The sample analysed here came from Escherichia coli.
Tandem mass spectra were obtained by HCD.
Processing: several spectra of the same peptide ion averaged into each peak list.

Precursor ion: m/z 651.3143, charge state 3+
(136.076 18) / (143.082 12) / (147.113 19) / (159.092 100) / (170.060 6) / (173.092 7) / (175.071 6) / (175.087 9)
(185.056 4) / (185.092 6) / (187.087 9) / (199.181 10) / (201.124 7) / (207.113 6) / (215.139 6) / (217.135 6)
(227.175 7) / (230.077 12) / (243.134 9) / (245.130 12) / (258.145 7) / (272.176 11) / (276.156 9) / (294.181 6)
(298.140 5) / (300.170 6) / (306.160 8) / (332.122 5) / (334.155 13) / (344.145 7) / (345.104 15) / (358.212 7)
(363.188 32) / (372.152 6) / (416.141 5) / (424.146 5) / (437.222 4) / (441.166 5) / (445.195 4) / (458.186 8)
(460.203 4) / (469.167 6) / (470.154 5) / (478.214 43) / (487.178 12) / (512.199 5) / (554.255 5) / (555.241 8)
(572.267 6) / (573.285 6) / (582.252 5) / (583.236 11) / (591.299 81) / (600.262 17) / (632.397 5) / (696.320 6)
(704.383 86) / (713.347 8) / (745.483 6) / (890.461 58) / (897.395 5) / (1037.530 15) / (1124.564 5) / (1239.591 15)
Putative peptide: AANDDLLN[Deamidated]SFWLLDSEK
Est. probability: 99%
Other candidates: none found
PTMs: deamidation on N8 | Formula: C87H130N20O31 | Bond coverage: 14 of 16 | Source protein: Autonomous glycyl radical cofactor (grcA, P68066) | Position in protein: 10-26 | Order not shown by the fragments: N3-D4
Peak labels:
143.082: b(2)
147.113: y(1)
159.092: immonium W
173.092: y(3)-H2O^2
199.181: int. LL-CO
227.175: int. LL
230.077: int. ND
258.145: y(2)-H2O
272.176: int. WL-CO
276.156: y(2)
300.170: int. WL
306.160: int. FW-CO
334.155: int. FW
344.145: int. DDL
345.104: int. NDD
363.188: y(3)
372.152: b(4)
416.141: int. ANDD
437.222: y(7)-NH3^2
445.195: int. LDSE
458.186: int. NDDL
460.203: y(4)-H2O
469.167: b(5)-H2O
470.154: b(5)-NH3
478.214: y(4)
487.178: b(5)
572.267: a(6)
573.285: y(5)-H2O
582.252: b(6)-H2O
583.236: b(6)-NH3
591.299: y(5)
600.262: b(6)
696.320: b(7)-NH3
704.383: y(6)
713.347: b(7)
890.461: y(7)
897.395: b(9)-H2O
1037.530: y(8)
1124.564: y(9)
1239.591: y(10)